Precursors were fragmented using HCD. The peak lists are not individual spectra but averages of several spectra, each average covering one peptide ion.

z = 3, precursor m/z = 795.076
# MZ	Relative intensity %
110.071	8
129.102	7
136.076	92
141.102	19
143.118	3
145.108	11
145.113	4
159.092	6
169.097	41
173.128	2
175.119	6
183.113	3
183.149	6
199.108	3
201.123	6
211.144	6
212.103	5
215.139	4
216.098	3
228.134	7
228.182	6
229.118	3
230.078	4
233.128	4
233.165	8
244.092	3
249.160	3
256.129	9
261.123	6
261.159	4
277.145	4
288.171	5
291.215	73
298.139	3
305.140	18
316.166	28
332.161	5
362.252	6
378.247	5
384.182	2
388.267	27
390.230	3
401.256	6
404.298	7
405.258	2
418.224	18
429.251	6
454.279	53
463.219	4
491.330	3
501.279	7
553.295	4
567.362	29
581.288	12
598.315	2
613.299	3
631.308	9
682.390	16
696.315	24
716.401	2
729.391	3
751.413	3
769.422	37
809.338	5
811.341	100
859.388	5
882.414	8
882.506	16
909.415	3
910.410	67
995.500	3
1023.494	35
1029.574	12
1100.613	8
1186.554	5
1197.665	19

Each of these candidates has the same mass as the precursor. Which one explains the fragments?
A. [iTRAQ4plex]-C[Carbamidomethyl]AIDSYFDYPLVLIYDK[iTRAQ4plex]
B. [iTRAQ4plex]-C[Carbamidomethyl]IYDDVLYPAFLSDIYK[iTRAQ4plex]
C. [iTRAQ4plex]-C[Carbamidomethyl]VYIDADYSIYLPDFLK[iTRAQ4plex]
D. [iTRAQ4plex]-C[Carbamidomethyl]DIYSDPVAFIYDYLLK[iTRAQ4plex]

B

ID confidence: secure
Ions assigned:
- 811.341: b5
- 136.076: imm(Y)
- 291.215: y1
- 910.410: b6
- 454.279: y2
- 169.097: internal PA
- 769.422: y5
- 1023.494: b7
- 567.362: y3
- 316.166: internal PAF
- 696.315: b4
- 141.102: internal PA-CO
- 1197.665: y9
- 305.140: b1
- 418.224: b2
- 882.506: y6
- 682.390: y4
- 581.288: b3
- 1029.574: y7
- 145.108: whole tag
- 631.308: internal PAFLSD
- 233.165: internal FL-CO
- 1100.613: y8
- 882.414: a6
- 261.123: internal YP
- 201.123: internal LS
- 429.251: internal PAFL
- 1186.554: b8
- 332.161: internal YPA
- 261.159: internal FL
- 553.295: a3
- 463.219: internal FLSD
- 233.128: internal YP-CO
- 277.145: a1
- 390.230: a2
- 751.413: y5-H2O
- 995.500: a7
- 229.118: internal DI
- 183.113: internal LS-H2O
- 173.128: internal LS-CO